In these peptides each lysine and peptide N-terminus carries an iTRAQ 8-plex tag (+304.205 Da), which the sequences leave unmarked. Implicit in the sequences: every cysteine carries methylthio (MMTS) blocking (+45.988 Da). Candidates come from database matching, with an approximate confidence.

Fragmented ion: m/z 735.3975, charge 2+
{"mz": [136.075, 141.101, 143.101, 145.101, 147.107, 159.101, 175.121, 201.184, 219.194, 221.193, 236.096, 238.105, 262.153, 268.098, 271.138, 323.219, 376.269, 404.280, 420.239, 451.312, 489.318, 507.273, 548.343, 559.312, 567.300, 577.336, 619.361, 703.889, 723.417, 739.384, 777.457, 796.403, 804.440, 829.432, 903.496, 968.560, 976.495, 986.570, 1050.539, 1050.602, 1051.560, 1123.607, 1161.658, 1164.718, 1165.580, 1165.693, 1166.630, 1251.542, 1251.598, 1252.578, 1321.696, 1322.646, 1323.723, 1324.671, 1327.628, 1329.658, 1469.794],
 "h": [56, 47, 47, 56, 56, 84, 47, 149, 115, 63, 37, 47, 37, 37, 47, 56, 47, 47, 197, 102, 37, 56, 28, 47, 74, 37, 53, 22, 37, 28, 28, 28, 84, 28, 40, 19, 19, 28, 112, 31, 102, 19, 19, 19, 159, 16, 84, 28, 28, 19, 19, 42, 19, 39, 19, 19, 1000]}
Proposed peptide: DFVTEALQSR [90%]
Mods: only the fixed ones | Elemental formula: C57[13C]7H104N17[15N]O21 | Theoretical neutral mass: 1468.7829 Da | Intensity explained: 39% | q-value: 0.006 | Organism: Homo sapiens | Precursor neutral mass: 1468.780 Da
Fragment ions: [(175.121, "y1 +R"), (262.153, "y2 +S"), (903.496, "y8"), (1050.539, "y9 +F"), (420.239, "b1 +D"), (567.300, "b2 +F"), (1469.794, "precursor")]

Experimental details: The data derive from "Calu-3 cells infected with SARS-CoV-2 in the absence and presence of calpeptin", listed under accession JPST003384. The sample material stems from Homo sapiens. The protease here was trypsin. The instrument was TripleTOF 5600.